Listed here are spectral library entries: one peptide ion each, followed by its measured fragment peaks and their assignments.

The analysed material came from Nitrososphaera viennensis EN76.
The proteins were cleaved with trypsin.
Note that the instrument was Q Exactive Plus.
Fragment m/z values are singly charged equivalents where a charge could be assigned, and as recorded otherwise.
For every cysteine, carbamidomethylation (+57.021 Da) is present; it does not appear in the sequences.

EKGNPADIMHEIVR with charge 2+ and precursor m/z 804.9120
> 121.531 (rel. int. 2.4)
> 127.050 (rel. int. 2.6)
> 129.102 (rel. int. 42.0)
> 152.626 (rel. int. 2.7)
> 160.956 (rel. int. 2.6)
> 175.119 (rel. int. 8.4) y1+
> 184.728 (rel. int. 2.8)
> 189.023 (rel. int. 2.4)
> 240.134 (rel. int. 30.2) b2-H2O+
> 253.458 (rel. int. 2.5)
> 315.165 (rel. int. 2.7) b3+
> 366.178 (rel. int. 2.7)
> 394.172 (rel. int. 4.9)
> 411.200 (rel. int. 5.4) b4-H2O+
> 412.181 (rel. int. 8.0) b4-NH3+
> 423.672 (rel. int. 2.7)
> 427.268 (rel. int. 2.6)
> 429.210 (rel. int. 20.2) b4+
> 516.317 (rel. int. 4.0) y4+
> 562.591 (rel. int. 2.7)
> 590.813 (rel. int. 11.1) y10++
> 653.372 (rel. int. 17.6) y5+
> 691.449 (rel. int. 3.3)
> 784.412 (rel. int. 16.3) y6+
> 787.389 (rel. int. 4.2)
> 795.905 (rel. int. 19.3) prec-H2O++
> 897.495 (rel. int. 29.9) y7+
> 1012.527 (rel. int. 23.8) y8+
> 1083.553 (rel. int. 12.8) y9+
> 1180.615 (rel. int. 100.0) y10+
> 1193.630 (rel. int. 4.0)
> 1351.662 (rel. int. 20.3) y12+
> 1608.816 (rel. int. 53.1) prec+
Confidence: 99%

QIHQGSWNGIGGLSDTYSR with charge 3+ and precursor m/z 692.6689
> 143.118 (rel. int. 4.3)
> 159.092 (rel. int. 6.5) imm(W)
> 172.071 (rel. int. 1.2) NG internal
> 175.119 (rel. int. 6.5) y1+
> 223.645 (rel. int. 2.1)
> 230.190 (rel. int. 1.3)
> 250.559 (rel. int. 1.2)
> 285.156 (rel. int. 1.6) NGI internal
> 334.152 (rel. int. 1.4)
> 352.161 (rel. int. 10.0)
> 379.209 (rel. int. 2.0) b3+
> 395.204 (rel. int. 5.3)
> 423.143 (rel. int. 1.3)
> 481.728 (rel. int. 1.3)
> 495.734 (rel. int. 3.2) b9-H2O++
> 496.227 (rel. int. 4.1) b9-NH3++
> 504.736 (rel. int. 5.3) b9++
> 526.261 (rel. int. 13.3) y4+
> 538.772 (rel. int. 2.4)
> 564.290 (rel. int. 1.6) b5+
> 634.299 (rel. int. 1.7) b6-NH3+
> 641.289 (rel. int. 10.9) y5+
> 728.319 (rel. int. 33.0) y6+
> 768.324 (rel. int. 1.4)
> 837.393 (rel. int. 1.5) b7+
> 898.425 (rel. int. 22.4) y8+
> 955.447 (rel. int. 100.0) y9+
> 990.451 (rel. int. 4.2) b9-H2O+
> 991.439 (rel. int. 7.5) b9-NH3+
> 1008.465 (rel. int. 15.9) b9+
> 1033.567 (rel. int. 15.6)
> 1068.555 (rel. int. 2.6)
> 1384.761 (rel. int. 61.7)
> 1461.016 (rel. int. 1.6)
> 1618.488 (rel. int. 1.7)
Confidence: 99%

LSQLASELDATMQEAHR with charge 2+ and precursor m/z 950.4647
> 143.492 (rel. int. 1.7)
> 175.119 (rel. int. 21.2) y1+
> 183.113 (rel. int. 4.2) b2-H2O+
> 185.127 (rel. int. 1.6) LA internal
> 190.313 (rel. int. 1.7)
> 201.124 (rel. int. 2.1) b2+
> 216.098 (rel. int. 9.2) SQ internal
> 223.552 (rel. int. 1.8)
> 242.149 (rel. int. 2.2) QL internal
> 311.173 (rel. int. 42.4) b3-H2O+
> 329.182 (rel. int. 52.6) b3+
> 352.940 (rel. int. 1.9)
> 382.208 (rel. int. 9.5)
> 383.214 (rel. int. 14.1) y3+
> 400.221 (rel. int. 18.4) SQLA internal
> 414.273 (rel. int. 3.6) a4+
> 442.266 (rel. int. 13.5) b4+
> 483.506 (rel. int. 1.9)
> 485.309 (rel. int. 6.2) a5+
> 495.291 (rel. int. 4.1) b5-H2O+
> 512.254 (rel. int. 4.1) y4+
> 513.300 (rel. int. 10.3) b5+
> 640.321 (rel. int. 11.4) y5+
> 711.370 (rel. int. 4.1) b7-H2O+
> 729.373 (rel. int. 3.8) b7+
> 771.359 (rel. int. 14.3) y6+
> 872.393 (rel. int. 18.6) y7+
> 943.440 (rel. int. 30.4) y8+
> 1058.469 (rel. int. 58.2) y9+
> 1171.553 (rel. int. 47.9) y10+
> 1282.595 (rel. int. 3.5) y11-H2O+
> 1300.598 (rel. int. 22.7) y11+
> 1387.631 (rel. int. 100.0) y12+
> 1458.665 (rel. int. 67.3) y13+
> 1571.754 (rel. int. 14.6) y14+
Confidence: 99%